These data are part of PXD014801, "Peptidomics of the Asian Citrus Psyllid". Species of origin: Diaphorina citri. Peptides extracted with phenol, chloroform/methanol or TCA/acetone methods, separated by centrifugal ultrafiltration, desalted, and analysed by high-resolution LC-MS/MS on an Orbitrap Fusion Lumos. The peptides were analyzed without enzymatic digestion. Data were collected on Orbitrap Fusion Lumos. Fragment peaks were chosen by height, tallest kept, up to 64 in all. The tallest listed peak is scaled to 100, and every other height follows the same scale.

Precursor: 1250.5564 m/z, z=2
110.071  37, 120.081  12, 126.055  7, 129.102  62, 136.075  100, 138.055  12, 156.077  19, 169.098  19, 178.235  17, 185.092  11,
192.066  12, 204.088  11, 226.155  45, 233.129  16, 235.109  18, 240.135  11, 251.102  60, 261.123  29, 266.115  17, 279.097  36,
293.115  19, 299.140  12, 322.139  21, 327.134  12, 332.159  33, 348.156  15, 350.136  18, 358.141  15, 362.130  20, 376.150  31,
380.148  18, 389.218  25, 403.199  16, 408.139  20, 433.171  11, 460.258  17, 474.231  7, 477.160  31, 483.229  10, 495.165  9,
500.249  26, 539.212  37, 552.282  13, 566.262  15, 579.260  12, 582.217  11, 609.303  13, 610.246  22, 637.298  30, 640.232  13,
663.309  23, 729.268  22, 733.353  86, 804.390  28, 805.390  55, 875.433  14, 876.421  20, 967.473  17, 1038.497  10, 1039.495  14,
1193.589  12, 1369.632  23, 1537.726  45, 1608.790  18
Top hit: DYESYAYAPAPYAYAAPKYYY (prob. 0.99)
Modifications: none
Error: +1.4 ppm
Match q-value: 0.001
Organism: Diaphorina citri
Precursor neutral mass: 2499.098 Da
Peak labels: 733.353 y5; 804.390 y6 +A; 875.433 y7 +A; 1038.497 y8 +Y; 1369.632 y11 +PYA; 1537.726 y13 +PA; 1608.790 y14 +A; 279.097 b2 +DY; 408.139 b3 +E; 495.165 b4 +S; 729.268 b6 +YA; 327.134 y2-H2O; 477.160 b4-H2O; 640.232 b5-H2O; 251.102 a2; 380.148 a3; 240.135 internal APA; 322.139 internal SYA; 332.159 internal YAP; 389.218 internal PKY; 403.199 internal AYAP; 500.249 internal PAPYA; 552.282 internal PKYY; 566.262 internal PYAYA; 637.298 internal PYAYAA; 663.309 internal PAPYAY; 136.075 imm(Y)